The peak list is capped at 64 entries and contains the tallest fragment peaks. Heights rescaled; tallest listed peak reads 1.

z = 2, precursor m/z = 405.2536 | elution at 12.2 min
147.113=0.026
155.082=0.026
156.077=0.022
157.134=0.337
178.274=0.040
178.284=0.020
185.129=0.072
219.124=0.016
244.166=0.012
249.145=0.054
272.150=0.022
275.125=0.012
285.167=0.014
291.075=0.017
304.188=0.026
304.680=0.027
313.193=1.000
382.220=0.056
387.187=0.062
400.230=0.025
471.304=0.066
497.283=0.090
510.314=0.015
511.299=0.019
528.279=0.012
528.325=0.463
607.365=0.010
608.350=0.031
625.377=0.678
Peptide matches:
* AIPGARPK	0.99
PTMs: none
Molecular formula: C36H64N12O9
Monoisotopic mass: 808.4919 Da
Intensity explained: 86%
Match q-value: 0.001
Observed mass: 808.493 Da
Identified fragments:
  147.11 y1
  244.17 y2
  471.30 y4
  528.33 y5
  625.38 y6
  313.19 y6²⁺
  185.13 b2
  511.30 y5-NH3
  608.35 y6-NH3
  304.68 y6-NH3²⁺
  157.13 a2
  155.08 int(PG)
  285.17 int(GAR)
  382.22 int(PGAR)

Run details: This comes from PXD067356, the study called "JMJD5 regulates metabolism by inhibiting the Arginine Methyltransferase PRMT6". The study's record names Homo sapiens and Mus musculus. Proteolytic enzyme: trypsin. Instrument: Orbitrap Fusion Lumos (fragmentation by HCD).